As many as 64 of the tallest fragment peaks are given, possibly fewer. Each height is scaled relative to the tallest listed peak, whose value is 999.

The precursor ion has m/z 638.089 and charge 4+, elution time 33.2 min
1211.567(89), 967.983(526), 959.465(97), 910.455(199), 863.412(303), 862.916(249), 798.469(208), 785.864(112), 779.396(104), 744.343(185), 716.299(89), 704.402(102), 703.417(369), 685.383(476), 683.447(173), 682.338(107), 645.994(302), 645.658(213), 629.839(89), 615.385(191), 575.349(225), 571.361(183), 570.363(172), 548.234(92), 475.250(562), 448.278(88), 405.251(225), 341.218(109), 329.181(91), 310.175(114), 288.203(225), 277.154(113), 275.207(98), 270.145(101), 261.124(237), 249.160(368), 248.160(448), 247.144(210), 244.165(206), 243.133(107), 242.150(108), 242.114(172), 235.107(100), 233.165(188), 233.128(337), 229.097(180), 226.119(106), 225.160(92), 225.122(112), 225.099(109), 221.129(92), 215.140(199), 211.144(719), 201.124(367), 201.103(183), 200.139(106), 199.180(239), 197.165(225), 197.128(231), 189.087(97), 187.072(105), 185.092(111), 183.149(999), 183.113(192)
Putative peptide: KLYPLPLYNHISRDDFETVTK
Reliability: 90%
Modified residues: none | Chemical formula: C118H181N29O34 | Monoisotopic mass: 2548.3326 Da | Explained intensity: 22% | Bond coverage: 5 of 20 | Source protein: Putative transcription factor SEF1 (SEF1, P34228)
Explained peaks:
ion	m/z
y_2	248.160
y_4	448.278
y_14 2+	862.916
y_16 2+	967.983
y_16 3+	645.658
b_3	405.251
b_5	615.385
y_15-H2O 2+	910.455
y_16-NH3 2+	959.465
b_2-NH3	225.160
y_16 3+ isotope	645.994
y_14 2+ isotope	863.412

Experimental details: Species: Saccharomyces cerevisiae. The study maps sites on the H3K79 methyltransferase Dot1p that are phosphorylated by the MAP kinase Hog1p, using in vitro kinase assays with dead-kinase controls (Hog1p-K52R, Hog1p-D144A) to rule out co-purified kinases. This entry holds one run: Dot1p purified from a yeast hog1 slt2 double-knockout strain. Sample conditions: material: purified Dot1p protein (gel band). Digested with trypsin. Note that the instrument was Q Exactive HF.